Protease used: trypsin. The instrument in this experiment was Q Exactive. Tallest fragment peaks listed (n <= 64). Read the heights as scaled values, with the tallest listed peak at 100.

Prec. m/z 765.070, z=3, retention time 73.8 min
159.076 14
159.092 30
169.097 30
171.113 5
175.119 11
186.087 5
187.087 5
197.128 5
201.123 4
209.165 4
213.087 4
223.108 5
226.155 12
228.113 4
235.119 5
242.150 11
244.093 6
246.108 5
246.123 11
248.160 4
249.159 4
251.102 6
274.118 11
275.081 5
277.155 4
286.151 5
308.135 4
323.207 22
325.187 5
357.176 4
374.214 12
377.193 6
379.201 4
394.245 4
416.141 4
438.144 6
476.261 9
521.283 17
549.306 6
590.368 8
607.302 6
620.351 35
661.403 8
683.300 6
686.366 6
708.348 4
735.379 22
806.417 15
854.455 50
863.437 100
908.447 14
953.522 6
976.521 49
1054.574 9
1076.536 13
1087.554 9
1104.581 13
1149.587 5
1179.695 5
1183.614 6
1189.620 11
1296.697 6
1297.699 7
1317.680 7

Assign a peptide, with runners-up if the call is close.
APPKPAVGQDDLQLGADVFAQR [99%]

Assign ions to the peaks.
- 169.097: b2
- 171.113: internal-AV
- 175.119: y1
- 186.087: internal-GQ
- 226.155: internal-PK
- 242.150: internal-LQ
- 244.093: internal-QD
- 286.151: y2-NH3
- 323.207: internal-PPK
- 325.187: internal-PAVG
- 357.176: internal-DLQ
- 374.214: y3
- 394.245: b4
- 416.141: internal-GQDD
- 521.283: y4
- 590.368: internal-PPKPAV
- 620.351: y5
- 661.403: b7
- 735.379: y6
- 806.417: y7
- 863.437: y8
- 976.521: y9
- 1076.536: b11
- 1087.554: y10-NH3
- 1104.581: y10
- 1189.620: b12
- 1317.680: b13

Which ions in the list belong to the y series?
y1, y3, y4, y5, y6, y7, y8, y9 and y10.

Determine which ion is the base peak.
Peak m/z 863.437 -> y8: the last 8 residues (GADVFAQR), charge 1+.

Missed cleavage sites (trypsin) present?
Zero.